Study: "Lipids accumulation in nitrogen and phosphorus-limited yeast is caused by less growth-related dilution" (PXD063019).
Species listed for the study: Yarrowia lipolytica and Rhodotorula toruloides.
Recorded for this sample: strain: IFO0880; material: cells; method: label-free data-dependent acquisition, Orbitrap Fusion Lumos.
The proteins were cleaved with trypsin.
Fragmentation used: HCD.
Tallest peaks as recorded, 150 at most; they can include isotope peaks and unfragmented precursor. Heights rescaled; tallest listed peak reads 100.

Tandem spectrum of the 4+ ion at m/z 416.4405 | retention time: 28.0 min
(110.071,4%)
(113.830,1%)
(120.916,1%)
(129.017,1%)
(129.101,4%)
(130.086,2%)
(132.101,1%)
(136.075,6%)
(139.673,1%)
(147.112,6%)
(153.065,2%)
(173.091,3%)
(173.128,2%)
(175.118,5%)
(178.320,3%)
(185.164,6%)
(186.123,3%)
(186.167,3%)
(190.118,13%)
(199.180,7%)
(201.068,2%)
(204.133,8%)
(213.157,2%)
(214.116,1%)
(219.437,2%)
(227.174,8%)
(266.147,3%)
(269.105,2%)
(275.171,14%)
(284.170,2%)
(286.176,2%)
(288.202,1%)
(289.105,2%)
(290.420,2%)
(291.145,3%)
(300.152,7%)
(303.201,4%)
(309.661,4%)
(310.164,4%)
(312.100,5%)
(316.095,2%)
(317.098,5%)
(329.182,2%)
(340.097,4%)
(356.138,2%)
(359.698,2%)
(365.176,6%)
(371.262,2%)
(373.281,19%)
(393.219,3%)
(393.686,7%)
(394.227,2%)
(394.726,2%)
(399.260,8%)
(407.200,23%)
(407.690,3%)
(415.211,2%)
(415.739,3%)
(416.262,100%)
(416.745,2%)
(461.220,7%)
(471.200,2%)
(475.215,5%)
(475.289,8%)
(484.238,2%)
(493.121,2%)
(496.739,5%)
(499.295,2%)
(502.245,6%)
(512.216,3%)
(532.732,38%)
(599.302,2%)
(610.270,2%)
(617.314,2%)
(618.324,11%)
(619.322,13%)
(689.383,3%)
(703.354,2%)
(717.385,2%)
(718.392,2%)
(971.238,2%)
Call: RDRWDGYDPSMHK (confidence 99%)
Elemental formula: C71H103N23O22S | Calculated mass: 1661.7369 Da | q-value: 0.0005
Fragment annotation:
147.11,y1
284.17,y2
502.25,y4
599.30,y5
300.15,y5++
365.18,b5++
393.69,b6++
475.22,b7++
532.73,b8++
129.10,y1-H2O
130.09,y1-NH3
484.24,y4-H2O
291.15,y5-H2O++
356.14,int(SMH)
110.07,immonium H
136.08,immonium Y